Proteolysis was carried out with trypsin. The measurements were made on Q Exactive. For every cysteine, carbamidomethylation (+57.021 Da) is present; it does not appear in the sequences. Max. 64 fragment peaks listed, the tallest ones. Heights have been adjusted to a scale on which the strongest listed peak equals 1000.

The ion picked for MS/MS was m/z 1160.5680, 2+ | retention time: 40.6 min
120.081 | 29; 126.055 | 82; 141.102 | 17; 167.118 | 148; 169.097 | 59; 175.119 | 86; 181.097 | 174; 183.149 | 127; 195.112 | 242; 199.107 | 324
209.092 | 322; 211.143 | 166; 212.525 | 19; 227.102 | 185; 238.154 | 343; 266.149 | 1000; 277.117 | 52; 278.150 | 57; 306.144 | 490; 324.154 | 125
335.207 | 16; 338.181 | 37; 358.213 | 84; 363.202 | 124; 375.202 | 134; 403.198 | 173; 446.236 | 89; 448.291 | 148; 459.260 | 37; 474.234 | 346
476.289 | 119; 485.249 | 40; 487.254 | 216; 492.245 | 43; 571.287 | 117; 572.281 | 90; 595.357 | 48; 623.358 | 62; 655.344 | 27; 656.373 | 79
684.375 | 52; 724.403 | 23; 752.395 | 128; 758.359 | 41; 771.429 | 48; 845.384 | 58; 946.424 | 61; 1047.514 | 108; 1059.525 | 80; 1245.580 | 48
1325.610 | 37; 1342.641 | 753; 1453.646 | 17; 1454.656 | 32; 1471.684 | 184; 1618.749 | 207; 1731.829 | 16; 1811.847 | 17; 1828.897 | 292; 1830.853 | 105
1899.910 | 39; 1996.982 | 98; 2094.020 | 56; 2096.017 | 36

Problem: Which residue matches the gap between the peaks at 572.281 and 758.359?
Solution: The separation is 186.078, consistent with tryptophan (W) at residue mass 186.079.

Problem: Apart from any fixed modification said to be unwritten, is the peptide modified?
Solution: No, none.

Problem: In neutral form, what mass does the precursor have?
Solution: M = (m/z − 1.00728) × 2 = 2319.121 Da.

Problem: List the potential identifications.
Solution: EPPPAPLFEPGELTSWSFYR [0.99]

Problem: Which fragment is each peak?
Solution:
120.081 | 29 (Imm-F); 126.055 | 82 (unknown); 141.102 | 17 (int. PA-CO); 167.118 | 148 (int. PP-CO); 169.097 | 59 (int. PA); 175.119 | 86 (y1); 181.097 | 174 (unknown); 183.149 | 127 (int. PL-CO); 195.112 | 242 (int. PP); 199.107 | 324 (a2)
209.092 | 322 (b2-H2O); 211.143 | 166 (int. PL); 212.525 | 19 (unknown); 227.102 | 185 (b2); 238.154 | 343 (unknown); 266.149 | 1000 (int. PPA); 277.117 | 52 (int. FE); 278.150 | 57 (unknown); 306.144 | 490 (b3-H2O); 324.154 | 125 (b3)
335.207 | 16 (unknown); 338.181 | 37 (y2); 358.213 | 84 (int. PLF); 363.202 | 124 (int. PPPA); 375.202 | 134 (unknown); 403.198 | 173 (b4-H2O); 446.236 | 89 (unknown); 448.291 | 148 (unknown); 459.260 | 37 (unknown); 474.234 | 346 (b5-H2O)
476.289 | 119 (int. PPAPL); 485.249 | 40 (y3); 487.254 | 216 (int. PLFE); 492.245 | 43 (b5); 571.287 | 117 (b6-H2O); 572.281 | 90 (y4); 595.357 | 48 (unknown); 623.358 | 62 (int. PPAPLF); 655.344 | 27 (int. PAPLFE); 656.373 | 79 (unknown)
684.375 | 52 (b7-H2O); 724.403 | 23 (unknown); 752.395 | 128 (unknown); 758.359 | 41 (y5); 771.429 | 48 (unknown); 845.384 | 58 (y6); 946.424 | 61 (unknown); 1047.514 | 108 (y18²⁺); 1059.525 | 80 (y8); 1245.580 | 48 (y10)
1325.610 | 37 (y11-NH3); 1342.641 | 753 (y11); 1453.646 | 17 (unknown); 1454.656 | 32 (y12-NH3); 1471.684 | 184 (y12); 1618.749 | 207 (y13); 1731.829 | 16 (y14); 1811.847 | 17 (y15-NH3); 1828.897 | 292 (y15); 1830.853 | 105 (unknown)
1899.910 | 39 (y16); 1996.982 | 98 (y17); 2094.020 | 56 (y18); 2096.017 | 36 (unknown)

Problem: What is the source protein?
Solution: Plasma membrane major intrinsic protein (PIP1, Q1PCE6), residues 32 to 51.